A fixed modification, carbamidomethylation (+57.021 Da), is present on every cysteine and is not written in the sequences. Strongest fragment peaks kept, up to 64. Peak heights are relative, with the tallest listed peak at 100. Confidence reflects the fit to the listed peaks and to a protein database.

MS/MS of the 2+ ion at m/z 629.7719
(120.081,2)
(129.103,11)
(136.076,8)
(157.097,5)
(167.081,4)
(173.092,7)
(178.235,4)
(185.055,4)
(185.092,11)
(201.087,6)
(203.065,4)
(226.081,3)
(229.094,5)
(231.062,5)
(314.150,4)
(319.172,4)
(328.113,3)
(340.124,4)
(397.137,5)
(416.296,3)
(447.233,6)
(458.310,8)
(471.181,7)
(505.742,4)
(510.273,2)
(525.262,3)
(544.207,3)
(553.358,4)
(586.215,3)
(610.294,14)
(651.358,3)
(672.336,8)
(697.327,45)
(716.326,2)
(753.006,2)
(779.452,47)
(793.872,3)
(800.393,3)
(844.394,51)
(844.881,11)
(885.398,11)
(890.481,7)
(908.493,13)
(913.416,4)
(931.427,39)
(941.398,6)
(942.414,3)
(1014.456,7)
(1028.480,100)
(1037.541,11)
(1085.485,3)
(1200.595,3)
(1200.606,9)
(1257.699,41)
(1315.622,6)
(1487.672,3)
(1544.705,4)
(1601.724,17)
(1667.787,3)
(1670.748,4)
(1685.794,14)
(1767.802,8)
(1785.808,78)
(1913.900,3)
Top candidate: DDPSFSYQSGR 99%
Mods: none; Theoretical neutral mass: 1257.5262 Da; Bonds covered: 7 of 10; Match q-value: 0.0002; From protein: Uncharacterized protein LOC113500044 (LOC113500044, A0A7E5W776); Species: Trichoplusia ni; Stretches of unproven order: S9-R11
Labelled peaks:
immonium F: 120.081
immonium Y: 136.076
PS-CO internal: 157.097
PS-H2O internal: 167.081
PS internal: 185.092
a2: 203.065
b2: 231.062
y3: 319.172
b3: 328.113
b4-H2O: 397.137
y4: 447.233
y9-H2O²⁺: 505.742
b5-H2O: 544.207
y5: 610.294
y6: 697.327
y7: 844.394
y8-H2O: 913.416
y8: 931.427
y9: 1028.480

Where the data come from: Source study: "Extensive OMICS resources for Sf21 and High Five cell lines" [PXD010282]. Species listed for the study: Spodoptera frugiperda and Trichoplusia ni. Sample details: strain: High Five; material: cells; extract: tryptic peptides, high pH reversed-phase prefractionated; method: MaxQuant Andromeda peak list, HCD FTMS. Peptides were produced with trypsin as the protease. Multiply charged fragments may be listed at their singly charged m/z, since the data were charge-deconvoluted.